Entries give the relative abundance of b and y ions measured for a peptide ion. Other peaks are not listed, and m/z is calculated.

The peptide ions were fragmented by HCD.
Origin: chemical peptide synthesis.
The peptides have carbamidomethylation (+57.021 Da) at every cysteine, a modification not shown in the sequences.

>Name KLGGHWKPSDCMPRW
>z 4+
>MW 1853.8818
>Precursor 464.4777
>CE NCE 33
Peak m/z;RelativeIntensity;assignment
458.251;100;y(3)
589.292;13;y(4)
229.629;12;y(3)^2+
553.791;7;b(10)^2+
633.806;7;b(11)^2+
369.530;6;b(10)^3+
361.198;5;y(2)
749.322;5;y(5)
493.288;4;b(5)
679.367;4;b(6)
576.270;4;y(14)^3+
538.575;4;y(13)^3+
205.097;4;y(1)
1048.434;3;y(8)
496.277;3;b(9)^2+
247.148;2;b(5)^2+
750.337;2;y(11)^2+
524.721;2;y(8)^2+
588.768;2;y(9)^2+
422.873;2;b(11)^3+
500.561;1;y(11)^3+
356.229;1;b(4)
242.186;1;b(2)
404.235;1;b(7)^2+
864.349;1;y(6)
340.187;1;b(6)^2+
951.381;1;y(7)
519.568;1;y(12)^3+
681.808;1;y(10)^2+
295.149;1;y(4)^2+
375.165;1;y(5)^2+
452.761;1;b(8)^2+
299.208;1;b(3)
1106.574;1;b(10)
1176.529;1;y(9)

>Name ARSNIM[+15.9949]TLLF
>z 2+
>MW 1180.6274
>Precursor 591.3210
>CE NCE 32
Peak m/z;RelativeIntensity;assignment
903.472;100;b(8)
790.388;86;b(7)
166.086;40;y(1)
279.170;38;y(2)
395.697;31;b(7)^2+
1016.556;25;b(9)
689.340;25;b(6)
542.305;23;b(5)
345.174;21;b(6)^2+
452.239;5;b(8)^2+
271.656;2;b(5)^2+

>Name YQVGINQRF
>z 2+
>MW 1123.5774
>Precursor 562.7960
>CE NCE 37
Peak m/z;RelativeIntensity;assignment
833.463;100;y(7)
734.394;85;y(6)
292.129;54;b(2)
564.289;23;y(4)
677.373;9;y(5)
961.521;6;y(8)
450.246;6;y(3)
322.187;4;y(2)
391.198;2;b(3)
166.086;1;y(1)
448.219;1;b(4)

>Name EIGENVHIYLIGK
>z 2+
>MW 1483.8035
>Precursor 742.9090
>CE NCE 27
Peak m/z;RelativeIntensity;assignment
204.134;100;y(2)
621.846;87;y(11)^2+
843.509;54;y(7)
1242.684;47;y(11)
317.218;37;y(3)
593.366;35;y(5)
1168.600;27;b(10)
1281.684;27;b(11)
1056.620;22;y(9)
678.388;22;y(12)^2+
430.302;19;y(4)
892.452;19;b(8)
706.450;19;y(6)
147.113;16;y(1)
779.368;15;b(7)
1055.516;15;b(9)
243.134;14;b(2)
942.577;14;y(8)
642.309;9;b(6)
528.814;9;y(9)^2+
1338.705;6;b(12)
429.198;5;b(4)
584.803;5;b(10)^2+
300.155;5;b(3)
1185.663;4;y(10)
543.241;4;b(5)
528.261;2;b(9)^2+
422.258;2;y(7)^2+
471.792;1;y(8)^2+
669.856;1;b(12)^2+

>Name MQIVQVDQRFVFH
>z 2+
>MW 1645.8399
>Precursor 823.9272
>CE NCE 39
Peak m/z;RelativeIntensity;assignment
260.106;100;b(2)
156.077;72;y(1)
833.442;31;y(6)
373.190;21;b(3)
303.145;18;y(2)
1175.596;16;y(9)
1274.664;15;y(10)
948.469;6;y(7)
1387.748;6;y(11)
472.259;5;b(4)
1344.709;5;b(11)